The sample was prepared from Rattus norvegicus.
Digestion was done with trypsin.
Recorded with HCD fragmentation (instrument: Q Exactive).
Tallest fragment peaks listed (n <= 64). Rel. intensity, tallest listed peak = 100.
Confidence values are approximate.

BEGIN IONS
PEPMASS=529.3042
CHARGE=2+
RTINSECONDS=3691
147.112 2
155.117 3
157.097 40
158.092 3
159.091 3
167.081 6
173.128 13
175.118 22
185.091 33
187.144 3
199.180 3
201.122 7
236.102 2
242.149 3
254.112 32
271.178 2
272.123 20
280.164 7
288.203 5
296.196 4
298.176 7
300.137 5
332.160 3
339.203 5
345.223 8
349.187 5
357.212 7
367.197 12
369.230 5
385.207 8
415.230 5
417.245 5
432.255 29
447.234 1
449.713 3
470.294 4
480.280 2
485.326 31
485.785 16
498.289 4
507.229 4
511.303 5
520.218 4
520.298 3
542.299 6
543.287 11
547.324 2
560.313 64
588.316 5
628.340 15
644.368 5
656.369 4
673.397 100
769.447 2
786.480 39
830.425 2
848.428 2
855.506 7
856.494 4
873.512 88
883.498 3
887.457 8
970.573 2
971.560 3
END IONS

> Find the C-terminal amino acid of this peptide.
Arginine, i.e. R.

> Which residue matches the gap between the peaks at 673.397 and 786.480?
The step is 113.083; leucine or isoleucine (L/I) has residue mass 113.084 and matches it.

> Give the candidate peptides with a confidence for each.
#1 SPSLLQSGIR, 99%

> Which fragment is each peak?
673.397 y6, 873.512 y8, 560.313 y5, 157.097 a2, 786.480 y7, 185.091 b2, 254.112 b3-H2O, 432.255 y4, 175.118 y1, 272.123 b3, 485.785 y9²⁺, 173.128 internal SL-CO, 367.197 b4-H2O, 543.287 y5-NH3, 385.207 b4, 345.223 y3, 201.122 internal SL, 298.176 internal PSL, 855.506 y8-H2O, 357.212 a4, 280.164 internal PSL-H2O, 542.299 y5-H2O, 167.081 b2-H2O, 415.230 y4-NH3, 288.203 y2, 470.294 a5, 656.369 y6-NH3, 498.289 b5, 856.494 y8-NH3, 242.149 internal LQ, 520.298 parent-H2O²⁺, 158.092 y1-NH3, 970.573 y9, 271.178 y2-NH3, 480.280 b5-H2O, 769.447 y7-NH3

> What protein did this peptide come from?
Myb-binding protein 1A (Mybbp1a, O35821), residues 1323 to 1332.

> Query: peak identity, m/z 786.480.
The signal at m/z 786.480 is annotated y7: the last 7 residues (LLQSGIR), charge 1+.

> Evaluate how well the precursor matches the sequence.
Theoretical m/z = 529.3037, thus error = +1.0 ppm.

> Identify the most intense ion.
The peak at m/z 673.397 is y6: the last 6 residues (LQSGIR), charge 1+.